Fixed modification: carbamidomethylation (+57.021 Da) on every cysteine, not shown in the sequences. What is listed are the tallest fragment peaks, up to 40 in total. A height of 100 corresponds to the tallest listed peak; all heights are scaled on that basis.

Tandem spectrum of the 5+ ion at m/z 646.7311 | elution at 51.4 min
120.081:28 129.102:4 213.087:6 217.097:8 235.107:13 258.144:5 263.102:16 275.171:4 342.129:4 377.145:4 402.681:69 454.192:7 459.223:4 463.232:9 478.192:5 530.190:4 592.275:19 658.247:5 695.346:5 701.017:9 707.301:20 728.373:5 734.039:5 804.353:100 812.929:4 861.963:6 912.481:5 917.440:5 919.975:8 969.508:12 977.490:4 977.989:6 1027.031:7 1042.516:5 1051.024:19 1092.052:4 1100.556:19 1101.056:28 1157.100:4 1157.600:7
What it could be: {"FDNTYSFVHAKKVSFTVEVLLPDEGMQK": "highly likely, 90%"}
Mass error: +0.8 ppm | Share of listed intensity explained: 87% | Cleavages seen: 11 of 27 | Residues the ladder does not order: F1-D2, Y5-E18, G25-M26, Q27-K28
Peaks accounted for: 120.08 = imm. F, 129.10 = y1-H2O+, 213.09 = PD internal, 235.11 = a2+, 258.14 = y2-NH3+, 263.10 = b2+, 275.17 = y2+, 342.13 = PDE internal, 377.15 = b3+, 402.68 = y7++, 459.22 = y8++, 463.23 = y4+, 478.19 = b4+, 530.19 = PDEGM internal, 592.28 = y5+, 658.25 = PDEGMQ internal, 701.02 = b18+++, 707.30 = y6+, 734.04 = b19+++, 804.35 = y7+, 917.44 = y8+, 977.49 = b17-H2O++, 977.99 = b17-NH3++, 1042.52 = b18-NH3++, 1051.02 = b18++, 1092.05 = b19-NH3++, 1100.56 = b19++, 1101.06 = b19++ iso1, 1157.10 = b20++, 1157.60 = b20++ iso1

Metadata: Source species: Homo sapiens. Protease: trypsin. Fragmentation by HCD.